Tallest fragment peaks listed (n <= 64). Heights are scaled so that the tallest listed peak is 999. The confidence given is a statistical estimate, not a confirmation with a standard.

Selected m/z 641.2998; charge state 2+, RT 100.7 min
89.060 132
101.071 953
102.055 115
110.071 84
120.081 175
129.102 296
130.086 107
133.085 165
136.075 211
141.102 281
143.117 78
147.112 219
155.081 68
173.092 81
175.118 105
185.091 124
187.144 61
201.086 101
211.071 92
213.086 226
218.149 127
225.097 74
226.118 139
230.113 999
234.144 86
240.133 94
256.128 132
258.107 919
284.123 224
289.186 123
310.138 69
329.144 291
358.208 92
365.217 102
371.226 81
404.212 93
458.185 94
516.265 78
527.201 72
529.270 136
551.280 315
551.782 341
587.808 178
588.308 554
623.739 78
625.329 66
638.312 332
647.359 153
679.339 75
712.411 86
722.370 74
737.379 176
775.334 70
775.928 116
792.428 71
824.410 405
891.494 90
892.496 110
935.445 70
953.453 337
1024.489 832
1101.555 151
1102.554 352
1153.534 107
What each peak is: 147.112 (y1), 218.149 (y2), 289.186 (y3), 404.212 (y4), 551.280 (y5), 638.312 (y6), 737.379 (y7), 824.410 (y8), 953.453 (y9), 1024.489 (y10), 1153.534 (y11), 258.107 (b2), 329.144 (b3), 458.185 (b4), 129.102 (y1-H2O), 130.086 (y1-NH3), 935.445 (y9-H2O), 101.071 (a1), 230.113 (a2), 173.092 (internal EA-CO), 201.086 (internal EA), 102.055 (imm. E), 120.081 (imm. F)
Proposed peptides:
1) (+57.02)-AEAESVSFDAAK [80%]
2) AE(+57.02)AESVSFDAAK [5%]
Localization is not certain.
Precursor neutral mass: 1280.585 Da

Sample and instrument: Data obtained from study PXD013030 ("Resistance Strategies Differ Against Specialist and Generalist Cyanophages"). Sample conditions: organism: Synechococcus; treatment: cyanophage infection. For digestion, trypsin was used. Spectra from Q Exactive, fragmentation method HCD.